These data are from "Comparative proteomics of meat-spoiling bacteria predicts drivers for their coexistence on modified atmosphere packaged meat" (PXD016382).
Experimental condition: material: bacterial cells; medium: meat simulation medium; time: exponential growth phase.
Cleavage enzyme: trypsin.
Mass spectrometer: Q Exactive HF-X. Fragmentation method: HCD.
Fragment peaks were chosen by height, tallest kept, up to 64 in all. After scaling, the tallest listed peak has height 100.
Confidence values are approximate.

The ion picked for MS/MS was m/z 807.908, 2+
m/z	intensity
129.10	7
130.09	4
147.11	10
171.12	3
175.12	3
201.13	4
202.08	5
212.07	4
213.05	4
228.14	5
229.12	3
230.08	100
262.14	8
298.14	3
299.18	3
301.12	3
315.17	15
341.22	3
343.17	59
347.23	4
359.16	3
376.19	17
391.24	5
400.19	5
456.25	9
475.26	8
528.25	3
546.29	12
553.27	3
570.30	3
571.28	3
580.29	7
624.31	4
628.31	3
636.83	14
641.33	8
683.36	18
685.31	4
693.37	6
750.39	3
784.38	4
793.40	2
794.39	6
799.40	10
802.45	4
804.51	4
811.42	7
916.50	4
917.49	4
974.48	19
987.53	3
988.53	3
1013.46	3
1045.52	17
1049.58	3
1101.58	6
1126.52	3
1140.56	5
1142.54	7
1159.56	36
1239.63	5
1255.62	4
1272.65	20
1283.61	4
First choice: DNILNAYQHAVNDK
Confidence in the match: firm, 99%
Share of listed intensity explained: 87% | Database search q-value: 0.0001 | Source protein: S-adenosylmethionine:tRNA ribosyltransferase-isomerase (queA, A0A9Q3SZ86) | Location: 326-339 | Taxon: Leuconostoc gasicomitatum | Stretches of unproven order: none
Identified fragments: 230.08: b2; 343.17: b3; 1159.56: y10; 1272.65: y11; 974.48: y8; 683.36: y6; 376.19: y3; 1045.52: y9; 315.17: a3; 636.83: y11++; 546.29: y5; 799.40: prec-NH3++; 147.11: y1; 456.25: b4; 641.33: b6; 475.26: y4; 262.14: y2; 580.29: y10++; 811.42: y7; 1142.54: y10-NH3; 129.10: y1-H2O; 693.37: y12++; 794.39: y7-NH3; 400.19: int(AVND); 1239.63: b11; 228.14: int(NI); 1140.56: b10; 202.08: a2; 212.07: b2-H2O; 130.09: y1-NH3; 624.31: b6-NH3; 1255.62: y11-NH3; 213.05: b2-NH3; 341.22: int(NIL); 553.27: b5-NH3; 359.16: y3-NH3; 570.30: b5; 628.31: y11-NH3++; 571.28: y10-H2O++; 299.18: int(LNA); 171.12: int(AV); 750.39: y13++; 793.40: y7-H2O